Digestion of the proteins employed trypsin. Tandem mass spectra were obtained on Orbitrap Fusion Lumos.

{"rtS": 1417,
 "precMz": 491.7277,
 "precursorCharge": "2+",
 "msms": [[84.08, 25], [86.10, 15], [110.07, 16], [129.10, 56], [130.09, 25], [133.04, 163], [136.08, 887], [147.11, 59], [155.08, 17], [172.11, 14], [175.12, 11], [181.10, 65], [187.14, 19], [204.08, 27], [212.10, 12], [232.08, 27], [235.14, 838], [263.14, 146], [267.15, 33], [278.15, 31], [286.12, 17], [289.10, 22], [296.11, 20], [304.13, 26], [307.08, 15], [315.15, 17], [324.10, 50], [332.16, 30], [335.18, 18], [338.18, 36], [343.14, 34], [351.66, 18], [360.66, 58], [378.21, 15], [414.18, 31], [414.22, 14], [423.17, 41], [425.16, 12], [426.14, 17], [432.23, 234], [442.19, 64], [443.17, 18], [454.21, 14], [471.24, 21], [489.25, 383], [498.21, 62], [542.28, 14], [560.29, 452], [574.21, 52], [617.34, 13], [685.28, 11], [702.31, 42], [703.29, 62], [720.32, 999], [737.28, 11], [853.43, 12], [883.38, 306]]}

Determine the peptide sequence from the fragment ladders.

Given a precursor m/z of 491.7277 and a charge of 2+, the neutral mass equals 981.441 Da.

y series read C-terminus first; origin at water plus a proton (19.018):
y1 147.11: +128.09 = K
y2 278.15: +131.04 = M
y3 335.18: +57.03 = G
y4 432.23: +97.05 = P
y5 489.25: +57.02 = G
y6 560.29: +71.04 = A
y7 720.32: +160.03 = C(+57.02)
y8 883.38: +163.06 = Y
From the final y ion to the whole peptide (MH+): 99.07 = V

b series read N-terminus first; origin at a proton (1.007):
b2 263.14: +262.13 = a mass that would fit V + Y
b3 423.17: +160.03 = C(+57.02)

The matching sequence is VYC(+57.02)AGPGMK, which has a calculated mass of 981.441 Da.

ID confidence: secure
What each peak is: 720.32 (y7), 136.08 (imm Y), 235.14 (a2), 560.29 (y6), 489.25 (y5), 883.38 (y8), 432.23 (y4), 133.04 (imm C(cam)), 263.14 (b2), 442.19 (y8^2), 703.29 (y7-17), 147.11 (y1), 360.66 (y7^2), 129.10 (y1-18), 324.10 (YC(+57.02) internal), 423.17 (b3), 343.14 (GPGM internal), 278.15 (y2), 232.08 (C(+57.02)A internal), 204.08 (C(+57.02)A-28 internal), 84.08 (imm K-17), 130.09 (y1-17), 289.10 (C(+57.02)AG internal), 296.11 (YC(+57.02)-28 internal), 335.18 (y3), 286.12 (PGM internal), 155.08 (GP internal), 414.22 (y4-18), 212.10 (GPG internal)